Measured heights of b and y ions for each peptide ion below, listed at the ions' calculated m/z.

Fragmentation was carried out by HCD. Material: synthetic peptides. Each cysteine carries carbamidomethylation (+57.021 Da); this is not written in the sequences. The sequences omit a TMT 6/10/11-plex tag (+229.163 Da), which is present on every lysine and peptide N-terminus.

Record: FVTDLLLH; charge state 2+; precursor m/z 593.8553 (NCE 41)
156.077 61 y1
269.161 8 y2
377.239 12 b1
476.307 10 b2
577.355 5 b3
692.382 100 b4
805.466 35 b5
918.550 11 b6

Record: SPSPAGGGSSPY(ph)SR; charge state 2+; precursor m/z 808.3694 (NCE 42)
175.119 43 y1
262.151 8 y2
317.202 100 b1
414.255 3 b2
501.287 40 b3
505.181 2 y3
558.229 8 y11^2
602.233 36 y4
669.377 11 b5
689.265 15 y5
726.398 8 b6
776.297 6 y6
783.420 9 b7
833.319 8 y7
840.441 9 b8
890.340 12 y8
927.473 9 b9
947.362 28 y9
1014.505 13 b10
1018.399 20 y10
1115.452 23 y11
1299.536 25 y13

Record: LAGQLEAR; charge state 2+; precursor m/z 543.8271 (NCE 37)
175.119 42 y1
246.156 100 y2
343.254 26 b1
375.199 2 y3
414.291 16 b2
471.313 11 b3
488.283 2 y4
599.371 61 b4
616.341 2 y5
673.363 15 y6
712.456 35 b5
744.400 40 y7
841.498 58 b6
912.535 14 b7

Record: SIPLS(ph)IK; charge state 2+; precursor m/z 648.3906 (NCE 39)
317.202 4 b1
376.276 100 y1
430.286 44 b2
489.360 49 y2
527.339 2 b3
920.506 3 b6

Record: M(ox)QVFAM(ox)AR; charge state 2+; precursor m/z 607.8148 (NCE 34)
175.119 100 y1
246.156 50 y2
377.206 25 b1
604.333 25 b3
822.438 25 b5

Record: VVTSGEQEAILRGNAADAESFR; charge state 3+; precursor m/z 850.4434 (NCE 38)
175.119 53 y1
322.187 9 y2
329.239 70 b1
409.219 44 y3
428.307 34 b2
529.355 18 b3
538.262 3 y4
597.286 4 y11^2
609.299 100 y5
616.387 13 b4
653.829 2 y12^2
673.408 13 b5
710.371 2 y13^2
724.326 6 y6
745.889 24 y14^2
756.933 7 b12^2
795.363 6 y7
802.451 24 b6
810.410 2 y15^2
842.465 4 b14^2
866.400 6 y8
874.440 13 y16^2
877.984 3 b15^2
913.502 4 b16^2
930.509 8 b7
938.961 1 y17^2
967.472 4 y18^2
971.016 40 b17^2
980.443 3 y9
1006.534 5 b18^2
1010.988 8 y19^2
1037.465 19 y10
1059.552 10 b8
1061.512 13 y20^2
1071.055 10 b19^2
1111.046 19 y21^2
1114.571 4 b20^2
1130.589 10 b9
1188.106 7 b21^2
1243.673 3 b10
1356.757 1 b11

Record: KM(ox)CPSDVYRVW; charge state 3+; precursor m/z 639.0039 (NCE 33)
205.097 42 y1
294.218 35 b1^2
304.166 15 y2
367.735 15 b2^2
447.751 35 b3^2
460.267 7 y3
496.277 3 b4^2
511.259 8 y8^2
539.793 8 b5^2
587.428 10 b1
597.307 100 b6^2
623.330 18 y4
646.841 38 b7^2
722.398 69 y5
728.372 8 b8^2
806.423 4 b9^2
837.425 8 y6
924.457 8 y7
1021.510 44 y8
1181.541 7 y9

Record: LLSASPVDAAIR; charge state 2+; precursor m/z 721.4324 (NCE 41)
175.119 38 y1
288.203 4 y2
343.254 46 b1
359.240 5 y3
430.277 100 y4
456.338 20 b2
543.370 19 b3
545.304 4 y5
614.407 19 b4
701.440 42 b5
741.425 9 y7
828.457 7 y8
897.561 3 b7
899.495 7 y9
986.527 17 y10
1012.588 14 b8
1083.625 5 b9
1099.611 19 y11
1154.662 4 b10

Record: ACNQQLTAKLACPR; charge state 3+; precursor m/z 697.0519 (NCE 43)
175.119 42 y1
272.172 63 y2
301.207 100 b1
432.202 23 y3
461.238 73 b2
487.294 9 y6^2
503.239 33 y4
522.813 8 y7^2
573.337 13 y8^2
575.281 63 b3
616.324 33 y5
629.879 6 y9^2
693.908 6 y10^2
703.339 55 b4
737.416 24 b9^2
757.937 4 y11^2
793.958 8 b10^2
814.959 8 y12^2
831.398 46 b5
894.974 5 y13^2
909.492 3 b12^2
944.482 20 b6
958.018 11 b13^2
973.581 11 y6
1044.619 17 y7
1145.666 19 y8
1258.750 14 y9
1386.809 5 y10

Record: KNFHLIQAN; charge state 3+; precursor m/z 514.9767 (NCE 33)
133.061 16 y1
204.098 6 y2
332.156 3 y3
424.773 10 b3^2
493.303 100 b4^2
549.845 65 b5^2
606.387 29 b6^2
670.416 11 b7^2
705.935 2 b8^2